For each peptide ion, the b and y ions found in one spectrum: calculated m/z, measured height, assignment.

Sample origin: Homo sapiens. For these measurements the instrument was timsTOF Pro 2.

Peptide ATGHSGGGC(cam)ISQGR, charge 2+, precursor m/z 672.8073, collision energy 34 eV
367.172 15 b4
447.231 79 y4
454.204 74 b5
511.226 18 b6
625.269 100 b8
720.346 70 y6
777.367 20 y7
834.389 85 y8
891.410 62 y9
978.442 39 y10
1115.501 47 y11

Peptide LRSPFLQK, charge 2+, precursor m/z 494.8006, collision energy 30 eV
275.171 27 y2
357.224 16 b3
388.255 4 y3
454.277 24 b4
601.346 100 b5
714.430 28 b6
842.488 21 b7
875.510 4 y7

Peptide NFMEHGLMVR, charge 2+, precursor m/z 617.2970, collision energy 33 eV
262.119 27 b2
393.159 26 b3
405.228 42 y3
518.312 33 y4
575.333 51 y5
712.392 100 y6
841.435 58 y7
972.475 47 y8